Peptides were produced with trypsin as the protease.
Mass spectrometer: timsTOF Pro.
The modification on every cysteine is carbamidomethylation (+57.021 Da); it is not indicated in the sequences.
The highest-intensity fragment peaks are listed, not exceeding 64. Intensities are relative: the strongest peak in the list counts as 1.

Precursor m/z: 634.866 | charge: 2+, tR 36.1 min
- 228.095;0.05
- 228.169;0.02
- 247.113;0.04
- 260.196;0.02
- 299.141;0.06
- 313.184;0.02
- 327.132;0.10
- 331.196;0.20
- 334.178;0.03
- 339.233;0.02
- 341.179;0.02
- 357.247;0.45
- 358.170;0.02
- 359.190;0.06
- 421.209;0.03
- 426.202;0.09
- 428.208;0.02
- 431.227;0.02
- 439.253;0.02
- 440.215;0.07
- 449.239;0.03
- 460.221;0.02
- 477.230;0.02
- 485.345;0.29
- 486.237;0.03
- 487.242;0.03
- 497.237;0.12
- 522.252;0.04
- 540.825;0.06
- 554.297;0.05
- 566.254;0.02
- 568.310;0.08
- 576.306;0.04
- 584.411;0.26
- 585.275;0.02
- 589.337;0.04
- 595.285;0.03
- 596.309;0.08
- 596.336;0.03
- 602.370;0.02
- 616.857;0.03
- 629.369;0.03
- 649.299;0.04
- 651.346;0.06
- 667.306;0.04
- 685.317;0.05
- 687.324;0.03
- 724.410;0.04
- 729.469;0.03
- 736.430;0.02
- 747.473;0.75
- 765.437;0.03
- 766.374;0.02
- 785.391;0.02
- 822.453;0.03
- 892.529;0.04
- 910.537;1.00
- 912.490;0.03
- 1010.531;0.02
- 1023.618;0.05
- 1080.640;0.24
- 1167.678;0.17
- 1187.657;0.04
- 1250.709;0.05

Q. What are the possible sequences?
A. TSGLYYVKPLK
How sure: firm

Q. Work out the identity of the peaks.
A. 228.10 is b(3)-H2O; 228.17 is VK internal; 260.20 is y(2); 327.13 is YY internal; 331.20 is a(4); 334.18 is GLY internal; 341.18 is b(4)-H2O; 357.25 is y(3); 359.19 is b(4); 421.21 is SGLY internal; 426.20 is YYV internal; 440.22 is LYY internal; 485.35 is y(4); 497.24 is GLYY internal; 522.25 is b(5); 540.83 is y(9)^2; 554.30 is YYVK internal; 584.41 is y(5); 667.31 is b(6)-H2O; 685.32 is b(6); 747.47 is y(6); 766.37 is b(7)-H2O; 910.54 is y(7); 912.49 is b(8); 1023.62 is y(8); 1080.64 is y(9); 1167.68 is y(10)